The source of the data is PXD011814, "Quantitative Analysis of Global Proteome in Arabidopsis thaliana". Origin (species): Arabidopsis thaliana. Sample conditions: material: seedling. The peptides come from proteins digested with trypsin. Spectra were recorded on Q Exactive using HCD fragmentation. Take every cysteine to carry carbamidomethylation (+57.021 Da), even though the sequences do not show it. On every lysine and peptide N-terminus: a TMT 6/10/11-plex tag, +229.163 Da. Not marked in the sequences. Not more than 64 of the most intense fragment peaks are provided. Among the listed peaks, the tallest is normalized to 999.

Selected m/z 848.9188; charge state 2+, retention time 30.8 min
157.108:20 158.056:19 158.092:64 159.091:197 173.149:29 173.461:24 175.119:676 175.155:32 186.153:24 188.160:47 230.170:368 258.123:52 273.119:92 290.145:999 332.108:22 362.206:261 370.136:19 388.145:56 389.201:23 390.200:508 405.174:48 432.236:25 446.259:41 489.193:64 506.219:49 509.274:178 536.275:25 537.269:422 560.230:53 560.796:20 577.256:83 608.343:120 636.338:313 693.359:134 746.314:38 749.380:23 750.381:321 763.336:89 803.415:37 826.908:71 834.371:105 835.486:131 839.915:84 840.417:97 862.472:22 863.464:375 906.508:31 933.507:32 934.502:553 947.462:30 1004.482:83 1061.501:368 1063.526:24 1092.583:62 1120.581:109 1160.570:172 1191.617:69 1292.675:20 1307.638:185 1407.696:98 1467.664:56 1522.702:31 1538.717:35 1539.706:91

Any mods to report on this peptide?
Nope.

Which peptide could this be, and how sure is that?
  CFVGGLAWATDDR: very strong, 99%

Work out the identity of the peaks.
y1-H2O (157.108), y1-NH3 (158.092), imm W (159.091), y1 (175.119), cleaved tag (230.170), internal-AW (258.123), y2-NH3 (273.119), y2 (290.145), internal-TDD (332.108), a1 (362.206), y3-NH3 (388.145), b1 (390.200), y3 (405.174), y4-NH3 (489.193), y4 (506.219), a2 (509.274), b2 (537.269), y5-NH3 (560.230), y5 (577.256), a3 (608.343), b3 (636.338), b4 (693.359), y6-NH3 (746.314), b5 (750.381), y6 (763.336), y7 (834.371), p-H2O^2+ (839.915), p-H2O^2+ isotope (840.417), b6 (863.464), a7 (906.508), b7 (934.502), y8 (947.462), y9 (1004.482), y10 (1061.501), a8 (1092.583), b8 (1120.581), y11 (1160.570), b9 (1191.617), b10 (1292.675), y12 (1307.638), b11 (1407.696)

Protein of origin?
Glycine-rich RNA-binding protein 7 (RBG7, Q03250), residues 10 to 22; it is shared, with other genes numbering 4.

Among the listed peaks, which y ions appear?
y1, y2, y3, y4, y5, y6, y7, y8, y9, y10, y11 and y12.

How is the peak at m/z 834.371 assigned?
The signal at m/z 834.371 is annotated y7: the last 7 residues (AWATDDR), charge 1+.

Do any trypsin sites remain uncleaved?
No.